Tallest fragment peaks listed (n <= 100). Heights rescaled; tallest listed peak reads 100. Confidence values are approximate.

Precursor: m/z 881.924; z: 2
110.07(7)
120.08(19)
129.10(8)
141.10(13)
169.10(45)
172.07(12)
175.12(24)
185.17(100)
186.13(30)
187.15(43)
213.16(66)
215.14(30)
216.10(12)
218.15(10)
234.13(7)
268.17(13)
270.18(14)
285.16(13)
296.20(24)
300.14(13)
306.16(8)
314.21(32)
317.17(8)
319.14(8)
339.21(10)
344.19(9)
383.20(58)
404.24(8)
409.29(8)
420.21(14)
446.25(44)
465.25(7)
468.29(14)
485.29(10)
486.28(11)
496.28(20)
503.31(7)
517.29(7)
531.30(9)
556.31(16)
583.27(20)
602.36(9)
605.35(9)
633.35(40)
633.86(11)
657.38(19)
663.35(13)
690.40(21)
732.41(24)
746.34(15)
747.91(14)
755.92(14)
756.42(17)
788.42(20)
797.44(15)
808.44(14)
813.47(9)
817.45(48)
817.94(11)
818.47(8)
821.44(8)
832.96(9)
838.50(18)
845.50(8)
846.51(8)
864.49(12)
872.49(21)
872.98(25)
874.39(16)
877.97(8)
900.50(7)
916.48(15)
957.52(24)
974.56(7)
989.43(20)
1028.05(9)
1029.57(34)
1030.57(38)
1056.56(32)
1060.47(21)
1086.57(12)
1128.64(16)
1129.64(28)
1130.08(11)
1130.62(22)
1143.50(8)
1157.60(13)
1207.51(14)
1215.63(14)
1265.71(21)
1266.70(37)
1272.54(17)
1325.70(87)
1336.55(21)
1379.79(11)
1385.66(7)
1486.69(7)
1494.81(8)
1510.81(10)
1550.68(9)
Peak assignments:
m/z 175.12: y1
m/z 306.16: y2
m/z 420.21: y3
m/z 583.27: y4
m/z 746.34: y5
m/z 874.39: y6
m/z 989.43: y7
m/z 1060.47: y8
m/z 1207.51: y9
m/z 1336.55: y10
m/z 1550.68: y12
m/z 213.16: b2
m/z 314.21: b3
m/z 1143.50: y9-CH4SO
m/z 1272.54: y10-CH4SO
m/z 1486.69: y12-CH4SO
m/z 296.20: b3-H2O
m/z 409.29: b4-H2O
m/z 185.17: a2
m/z 344.19: internal TIE
Call: VITIEM(ox)ADQYYNMR 99%
Modified residues: oxidation on M6
Theoretical neutral mass: 1761.8066 Da
Bonds covered: 12 of 13
Stretches of unproven order: V1-I2

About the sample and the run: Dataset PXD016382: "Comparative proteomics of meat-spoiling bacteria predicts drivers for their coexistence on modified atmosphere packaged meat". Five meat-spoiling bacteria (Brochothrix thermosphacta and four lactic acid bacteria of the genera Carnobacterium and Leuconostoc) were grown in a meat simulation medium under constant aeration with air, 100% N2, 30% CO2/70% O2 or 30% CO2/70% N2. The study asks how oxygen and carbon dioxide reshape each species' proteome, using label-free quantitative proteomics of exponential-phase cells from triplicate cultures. Conditions of this sample: material: bacterial cells; medium: meat simulation medium; time: exponential growth phase. The digest was prepared with trypsin. MS instrument: Q Exactive HF-X | fragmentation: HCD.